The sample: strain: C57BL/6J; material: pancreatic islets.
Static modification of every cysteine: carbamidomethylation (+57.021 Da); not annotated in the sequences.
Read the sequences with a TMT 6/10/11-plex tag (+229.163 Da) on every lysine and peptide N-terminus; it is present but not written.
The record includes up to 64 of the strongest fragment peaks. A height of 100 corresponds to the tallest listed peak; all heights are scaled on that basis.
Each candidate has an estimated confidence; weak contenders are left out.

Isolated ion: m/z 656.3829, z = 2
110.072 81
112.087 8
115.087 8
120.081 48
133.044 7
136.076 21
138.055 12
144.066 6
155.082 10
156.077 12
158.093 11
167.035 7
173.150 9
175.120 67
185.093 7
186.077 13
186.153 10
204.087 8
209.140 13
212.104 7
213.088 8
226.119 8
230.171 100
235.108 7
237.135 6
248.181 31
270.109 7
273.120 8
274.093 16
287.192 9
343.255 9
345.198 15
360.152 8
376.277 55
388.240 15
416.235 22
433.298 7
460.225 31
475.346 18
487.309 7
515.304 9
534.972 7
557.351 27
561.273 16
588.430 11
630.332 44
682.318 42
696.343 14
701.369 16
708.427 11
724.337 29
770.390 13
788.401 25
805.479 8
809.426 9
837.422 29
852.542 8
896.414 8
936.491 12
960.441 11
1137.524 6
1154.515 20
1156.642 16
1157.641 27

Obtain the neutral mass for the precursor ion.
Subtract 1.00728 from the m/z and multiply the result by 2: 1310.751 Da.

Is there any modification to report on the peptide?
Yes. To report: deamidation on N1 and deamidation on N2.

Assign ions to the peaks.
376.28 y1, 475.35 y2, 588.43 y3, 852.54 y5, 345.20 b1, 460.23 b2, 561.27 b3, 724.34 b4, 837.42 b5, 936.49 b6, 696.34 a4, 809.43 a5, 136.08 imm(Y), 230.17 tag ion

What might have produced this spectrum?
N[+0.9840]N[+0.9840]TYLVK
Conf.: 0.99

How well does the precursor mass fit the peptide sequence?
Referenced to the computed m/z of 656.3817, the error is +1.9 ppm.

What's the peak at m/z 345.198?
What appears at m/z 345.198 is b1, namely the first residue (N), charge 1+.

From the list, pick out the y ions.
y1, y2, y3 and y5.